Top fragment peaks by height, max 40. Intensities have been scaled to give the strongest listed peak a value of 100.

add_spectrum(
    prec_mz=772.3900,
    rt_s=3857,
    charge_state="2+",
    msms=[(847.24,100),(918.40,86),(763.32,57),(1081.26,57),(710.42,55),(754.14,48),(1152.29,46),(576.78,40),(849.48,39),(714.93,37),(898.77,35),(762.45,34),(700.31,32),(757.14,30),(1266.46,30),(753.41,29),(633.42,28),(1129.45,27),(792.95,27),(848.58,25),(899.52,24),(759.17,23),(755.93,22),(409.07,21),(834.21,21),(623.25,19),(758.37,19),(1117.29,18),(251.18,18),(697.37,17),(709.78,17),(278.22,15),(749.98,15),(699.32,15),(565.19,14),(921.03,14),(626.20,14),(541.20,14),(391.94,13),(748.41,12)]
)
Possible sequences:
* DYIAYAHSTIMPR[Label:13C(6)] | 99%
Modifications: a heavy SILAC label on R13
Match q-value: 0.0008
Measured neutral mass: 1542.765 Da
Explained peaks:
- y2, 278.22
- b3, 391.94
- y3, 409.07
- y9 2+, 541.20
- y10 2+, 576.78
- y5, 623.25
- b5, 626.20
- y11 2+, 633.42
- b6, 697.37
- y6, 710.42
- y12 2+, 714.93
- precursor-H2O 2+, 763.32
- b7, 834.21
- y7, 847.24
- y8, 918.40
- b8, 921.03
- y9, 1081.26
- b10-H2O, 1117.29
- y10, 1152.29
- b11, 1266.46

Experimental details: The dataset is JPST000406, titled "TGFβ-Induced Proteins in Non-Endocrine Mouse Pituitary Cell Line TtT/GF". Organism: Mus musculus. TtT/GF cells SILAC-labelled (light Arg/Lys vs 13C6 Arg/Lys); vehicle (light) mixed with TGFβ or SB431542 (heavy) samples; proteins fractionated into about 24 fractions; LC-MS/MS on LTQ Orbitrap. The sample: strain: TtT/GF; material: cultured cells; silac mix: vehicle (light) and SB431542 TGFβ receptor I inhibitor (heavy); fraction: fraction 15. Proteolysis was carried out with trypsin. Data were collected on LTQ Orbitrap. MS2 resolution: low (0.5 m/z tolerance).